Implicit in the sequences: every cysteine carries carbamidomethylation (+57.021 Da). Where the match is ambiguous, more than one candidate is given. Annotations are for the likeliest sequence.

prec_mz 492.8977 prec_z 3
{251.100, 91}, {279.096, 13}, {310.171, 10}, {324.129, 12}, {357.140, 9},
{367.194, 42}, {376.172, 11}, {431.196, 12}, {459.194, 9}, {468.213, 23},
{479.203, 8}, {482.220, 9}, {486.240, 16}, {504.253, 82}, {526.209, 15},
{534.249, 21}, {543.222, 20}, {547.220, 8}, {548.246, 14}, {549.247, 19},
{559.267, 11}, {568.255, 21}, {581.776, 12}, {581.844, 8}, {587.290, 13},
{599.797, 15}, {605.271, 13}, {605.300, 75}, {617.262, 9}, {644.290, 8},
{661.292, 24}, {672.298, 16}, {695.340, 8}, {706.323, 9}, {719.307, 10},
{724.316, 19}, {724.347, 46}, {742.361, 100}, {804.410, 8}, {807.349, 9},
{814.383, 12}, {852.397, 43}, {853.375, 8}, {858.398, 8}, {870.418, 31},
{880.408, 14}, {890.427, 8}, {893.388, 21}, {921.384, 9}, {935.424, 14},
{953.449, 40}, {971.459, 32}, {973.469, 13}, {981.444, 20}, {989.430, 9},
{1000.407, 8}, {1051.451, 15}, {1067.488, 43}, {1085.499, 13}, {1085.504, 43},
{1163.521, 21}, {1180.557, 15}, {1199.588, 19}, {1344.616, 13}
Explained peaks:
310.171  y2
367.194  y3
504.253  y4
605.300  y5
742.361  y6
870.418  y7
971.459  y8
486.240  y8++
1085.504  y9
599.797  y10++
279.096  b2
587.290  y5-H2O
724.347  y6-H2O
852.397  y7-H2O
953.449  y8-H2O
1067.488  y9-H2O
534.249  y9-H2O++
1344.616  y11-NH3
251.100  a2
376.172  int. HTH
459.194  int. THGY
468.213  int. TQHT
Interpretation: DYLNTQHTHGYK, firm
Modified residues: none; Calculated monoisotopic mass: 1475.6793 Da; Error: -5.5 ppm; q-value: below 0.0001; Protein match: Alpha-2-HS-glycoprotein 2 (LOC116046162, A0A8D0CRV6); Observed mass: 1475.671 Da

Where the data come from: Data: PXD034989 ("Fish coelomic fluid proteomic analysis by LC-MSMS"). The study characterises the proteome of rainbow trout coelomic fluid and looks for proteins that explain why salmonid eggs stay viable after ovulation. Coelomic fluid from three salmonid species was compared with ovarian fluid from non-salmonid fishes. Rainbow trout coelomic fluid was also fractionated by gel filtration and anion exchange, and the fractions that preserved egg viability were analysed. The proteins had been digested by trypsin. Instrument | timsTOF Pro.